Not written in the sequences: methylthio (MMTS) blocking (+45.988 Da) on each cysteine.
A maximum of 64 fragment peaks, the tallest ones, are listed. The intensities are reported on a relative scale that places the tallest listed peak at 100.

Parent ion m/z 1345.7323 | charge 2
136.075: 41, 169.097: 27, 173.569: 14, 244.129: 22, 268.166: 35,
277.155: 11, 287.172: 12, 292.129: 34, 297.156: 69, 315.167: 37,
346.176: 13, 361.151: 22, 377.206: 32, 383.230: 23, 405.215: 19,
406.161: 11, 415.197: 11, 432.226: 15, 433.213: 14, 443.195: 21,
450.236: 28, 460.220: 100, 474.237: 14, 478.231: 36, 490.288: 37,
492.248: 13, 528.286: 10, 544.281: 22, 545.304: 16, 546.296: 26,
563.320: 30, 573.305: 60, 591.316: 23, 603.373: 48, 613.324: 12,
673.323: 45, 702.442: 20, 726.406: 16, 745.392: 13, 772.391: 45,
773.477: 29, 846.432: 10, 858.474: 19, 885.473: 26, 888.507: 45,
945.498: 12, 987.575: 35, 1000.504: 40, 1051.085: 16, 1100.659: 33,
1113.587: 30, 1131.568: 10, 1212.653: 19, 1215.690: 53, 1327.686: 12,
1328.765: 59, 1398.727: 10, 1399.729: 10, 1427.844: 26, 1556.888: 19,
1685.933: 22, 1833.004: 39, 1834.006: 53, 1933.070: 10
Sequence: SVGAYLPAVFEEVLDLVDAVILTEK
Match confidence: 99%
Modifications: none | Elemental formula: C125H200N26O39 | Share of listed intensity explained: 71% | Bonds covered: 18 of 24 | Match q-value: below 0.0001 | From protein: Major vault protein (Mvp, Q9EQK5) | Residues: 200-224 | Taxon: Mus musculus | Order not shown by the fragments: S1-G3, P7-V9, T23-K25
Ions assigned: y3 377.206, y4 490.288, y5 603.373, y6 702.442, y7 773.477, y8 888.507, y9 987.575, y10 1100.659, y11 1215.690, y12 1328.765, y13 1427.844, y14 1556.888, y15 1685.933, y16 1833.004, b3 244.129, b4 315.167, b5 478.231, b6 591.316, b9 858.474, b2-H2O 169.097, b4-H2O 297.156, b5-H2O 460.220, b6-H2O 573.305, a4 287.172, a5 450.236, a6 563.320, internal-PAV 268.166, internal-YL 277.155, internal-GAY 292.129, internal-GAYL 405.215, internal-FEE 406.161, internal-PAVFE 544.281, internal-PAVFEE 673.323, immonium Y 136.075, y16 M+1 1834.006

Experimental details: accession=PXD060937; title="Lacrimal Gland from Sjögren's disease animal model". Species of origin: Mus musculus. Sample details: material: lacrimal gland; strain: NOR/LtJ (NOD-derived); health: Sjögren's disease model (dry eye); time: 38 weeks of age; extract: urea lysate, S-Trap tryptic digest. Proteolysis: trypsin. Mass spectrometer: Orbitrap Fusion ETD. Fragmentation method: HCD.